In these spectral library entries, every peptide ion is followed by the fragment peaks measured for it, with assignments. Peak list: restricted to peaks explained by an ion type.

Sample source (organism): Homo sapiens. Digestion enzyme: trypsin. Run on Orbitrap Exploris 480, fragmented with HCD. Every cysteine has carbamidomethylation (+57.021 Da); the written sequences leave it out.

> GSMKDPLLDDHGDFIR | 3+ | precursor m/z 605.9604
MZ 175.119, intensity 34, label y1
MZ 183.149, intensity 27, label PL-CO internal
MZ 185.093, intensity 15, label DP-CO internal
MZ 211.145, intensity 24, label PL internal
MZ 213.087, intensity 12, label DP internal
MZ 260.143, intensity 13, label MK internal
MZ 326.171, intensity 18, label DPL internal
MZ 372.693, intensity 36, label y6++
MZ 430.207, intensity 34, label y7++
MZ 435.274, intensity 25, label y3
MZ 487.720, intensity 13, label y8++
MZ 501.209, intensity 14, label b5-H2O
MZ 519.222, intensity 33, label b5
MZ 544.263, intensity 26, label y9++
MZ 599.959, intensity 24, label precursor-H2O+++
MZ 600.803, intensity 13, label y10++
MZ 640.324, intensity 19, label y11-H2O++
MZ 649.331, intensity 100, label y11++
MZ 706.845, intensity 49, label y12++
MZ 729.360, intensity 25, label b7
MZ 744.380, intensity 39, label y6
MZ 770.892, intensity 27, label y13++
MZ 859.407, intensity 26, label y7
MZ 974.434, intensity 54, label y8
MZ 1087.518, intensity 37, label y9
Assignment confidence: 99%

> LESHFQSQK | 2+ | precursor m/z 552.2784
MZ 129.102, intensity 97, label y1-H2O
MZ 130.086, intensity 42, label y1-NH3
MZ 147.113, intensity 72, label y1
MZ 215.140, intensity 83, label a2
MZ 225.099, intensity 28, label SH internal
MZ 243.135, intensity 56, label b2
MZ 362.205, intensity 29, label y3
MZ 387.699, intensity 35, label y6++
MZ 422.208, intensity 15, label y7-H2O++
MZ 431.216, intensity 85, label y7++
MZ 439.231, intensity 14, label a4
MZ 467.225, intensity 17, label b4
MZ 473.237, intensity 13, label y4-NH3
MZ 486.732, intensity 25, label y8-H2O++
MZ 487.226, intensity 14, label y8-NH3++
MZ 490.265, intensity 22, label y4
MZ 495.737, intensity 30, label y8++
MZ 614.293, intensity 20, label b5
MZ 637.332, intensity 71, label y5
MZ 742.355, intensity 19, label b6
MZ 774.390, intensity 38, label y6
MZ 829.388, intensity 18, label b7
MZ 861.423, intensity 100, label y7
MZ 990.466, intensity 27, label y8
Assignment confidence: 99%

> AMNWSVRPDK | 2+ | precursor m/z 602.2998
MZ 129.102, intensity 52, label y1-H2O
MZ 130.086, intensity 15, label y1-NH3
MZ 147.113, intensity 29, label y1
MZ 159.092, intensity 20, label imm(W)
MZ 175.090, intensity 78, label a2
MZ 203.085, intensity 35, label b2
MZ 317.129, intensity 33, label b3
MZ 359.194, intensity 18, label y3
MZ 501.261, intensity 36, label y8++
MZ 515.298, intensity 19, label y4
MZ 566.784, intensity 20, label y9++
MZ 593.792, intensity 26, label precursor-NH3++
MZ 614.363, intensity 26, label y5
MZ 701.395, intensity 100, label y6
MZ 845.406, intensity 16, label b7
MZ 887.474, intensity 67, label y7
MZ 984.496, intensity 20, label y8-NH3
MZ 1001.519, intensity 87, label y8
Assignment confidence: 99%